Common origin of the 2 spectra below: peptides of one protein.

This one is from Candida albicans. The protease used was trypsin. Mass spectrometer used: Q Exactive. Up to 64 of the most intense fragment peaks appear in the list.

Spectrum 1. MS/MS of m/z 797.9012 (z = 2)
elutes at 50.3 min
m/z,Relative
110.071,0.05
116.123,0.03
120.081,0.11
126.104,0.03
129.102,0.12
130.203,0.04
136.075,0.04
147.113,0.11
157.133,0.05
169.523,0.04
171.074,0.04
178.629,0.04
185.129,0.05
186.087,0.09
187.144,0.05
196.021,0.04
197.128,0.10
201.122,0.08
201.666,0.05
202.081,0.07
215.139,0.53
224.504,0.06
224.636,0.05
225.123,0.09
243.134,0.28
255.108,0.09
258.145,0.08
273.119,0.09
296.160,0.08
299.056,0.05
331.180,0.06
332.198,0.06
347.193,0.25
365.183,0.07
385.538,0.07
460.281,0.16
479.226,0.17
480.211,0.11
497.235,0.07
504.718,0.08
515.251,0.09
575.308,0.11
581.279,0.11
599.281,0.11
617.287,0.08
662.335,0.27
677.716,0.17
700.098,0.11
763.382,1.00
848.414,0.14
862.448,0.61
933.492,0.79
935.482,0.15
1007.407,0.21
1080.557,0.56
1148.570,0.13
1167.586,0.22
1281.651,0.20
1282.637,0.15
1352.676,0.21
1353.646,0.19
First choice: ELANSFAVTSDIAEK (very strong)
Assigned peaks: 120.081 -> F immonium; 129.102 -> y1-H2O; 147.113 -> y1; 157.133 -> internal-LA-CO; 185.129 -> internal-LA; 186.087 -> internal-AN; 201.122 -> internal-VT; 202.081 -> internal-NS; 215.139 -> a2; 225.123 -> b2-H2O; 243.134 -> b2; 255.108 -> internal-ANS-H2O; 258.145 -> y2-H2O; 273.119 -> internal-ANS; 296.160 -> b3-H2O; 347.193 -> y3; 460.281 -> y4; 497.235 -> b5-H2O; 515.251 -> b5; 575.308 -> y5; 662.335 -> y6; 763.382 -> y7; 862.448 -> y8; 933.492 -> y9; 1080.557 -> y10; 1167.586 -> y11; 1281.651 -> y12; 1352.676 -> y13

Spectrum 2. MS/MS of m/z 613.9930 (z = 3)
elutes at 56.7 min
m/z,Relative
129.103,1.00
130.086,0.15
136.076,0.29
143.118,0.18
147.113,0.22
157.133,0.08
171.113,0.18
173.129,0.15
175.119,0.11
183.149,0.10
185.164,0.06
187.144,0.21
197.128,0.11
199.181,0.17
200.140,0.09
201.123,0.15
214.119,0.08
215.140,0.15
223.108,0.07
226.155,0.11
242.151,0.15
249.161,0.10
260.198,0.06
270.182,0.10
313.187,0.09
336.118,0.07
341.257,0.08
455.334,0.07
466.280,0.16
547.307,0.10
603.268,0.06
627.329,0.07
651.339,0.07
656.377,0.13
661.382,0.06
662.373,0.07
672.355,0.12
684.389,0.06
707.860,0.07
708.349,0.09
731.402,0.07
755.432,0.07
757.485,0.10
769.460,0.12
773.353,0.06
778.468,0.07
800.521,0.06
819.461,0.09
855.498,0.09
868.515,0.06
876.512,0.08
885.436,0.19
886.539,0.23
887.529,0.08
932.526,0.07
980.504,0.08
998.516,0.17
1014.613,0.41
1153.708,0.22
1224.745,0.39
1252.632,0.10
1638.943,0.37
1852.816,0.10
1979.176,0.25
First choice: VAAAIYGDFYLHSTIAK (very strong)
Assigned peaks: 129.103 -> y1-H2O; 130.086 -> y1-NH3; 136.076 -> Y immonium; 143.118 -> a2; 147.113 -> y1; 171.113 -> b2; 200.140 -> y2-H2O; 201.123 -> y2-NH3; 214.119 -> internal-AAA; 242.151 -> b3; 313.187 -> b4; 336.118 -> internal-YGD; 656.377 -> y6; 707.860 -> y12(2+); 769.460 -> y7; 932.526 -> y8

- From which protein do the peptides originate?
  Cytochrome b-c1 complex reductase subunit, mitochondrial (COR1, A0A1D8PP59).

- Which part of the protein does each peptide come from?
  VAAAIYGDFYLHSTIAK (264-280), ELANSFAVTSDIAEK (361-375).

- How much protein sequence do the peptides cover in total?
  Of the 439 residues in the protein, the peptides cover 32, or 7%.